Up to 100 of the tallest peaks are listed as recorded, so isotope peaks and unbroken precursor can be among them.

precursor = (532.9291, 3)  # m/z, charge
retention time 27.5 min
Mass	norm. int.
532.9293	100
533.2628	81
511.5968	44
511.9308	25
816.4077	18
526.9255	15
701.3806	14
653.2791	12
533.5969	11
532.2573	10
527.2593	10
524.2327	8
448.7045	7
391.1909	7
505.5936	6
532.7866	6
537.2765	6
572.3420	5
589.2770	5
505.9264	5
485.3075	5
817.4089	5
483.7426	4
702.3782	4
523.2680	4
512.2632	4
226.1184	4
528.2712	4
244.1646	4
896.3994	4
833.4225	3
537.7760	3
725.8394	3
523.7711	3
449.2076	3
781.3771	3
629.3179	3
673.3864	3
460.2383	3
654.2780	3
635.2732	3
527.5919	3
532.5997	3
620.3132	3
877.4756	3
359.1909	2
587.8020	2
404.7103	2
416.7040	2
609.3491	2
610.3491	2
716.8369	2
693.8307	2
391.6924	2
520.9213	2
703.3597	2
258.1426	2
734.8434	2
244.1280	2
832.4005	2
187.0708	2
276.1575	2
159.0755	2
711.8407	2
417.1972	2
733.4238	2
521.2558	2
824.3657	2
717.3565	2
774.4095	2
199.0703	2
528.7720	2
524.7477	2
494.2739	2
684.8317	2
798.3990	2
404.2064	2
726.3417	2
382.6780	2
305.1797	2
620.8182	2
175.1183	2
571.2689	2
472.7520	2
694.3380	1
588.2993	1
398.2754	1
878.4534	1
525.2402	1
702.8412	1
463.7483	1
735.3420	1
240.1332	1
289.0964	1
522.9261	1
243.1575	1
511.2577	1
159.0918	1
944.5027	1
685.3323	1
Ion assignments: nothing assigned
Possible peptides: unidentified
Observed mass: 1595.765 Da

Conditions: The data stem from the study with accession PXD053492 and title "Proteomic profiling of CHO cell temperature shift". Organism of origin: Cricetulus griseus. The sample: strain: CHO-K1 (monoclonal antibody producing); material: cells; medium: SFM-II; treatment: 37 °C (no shift). The peptides result from digestion with trypsin. Instrument = Orbitrap Eclipse; fragmentation = HCD.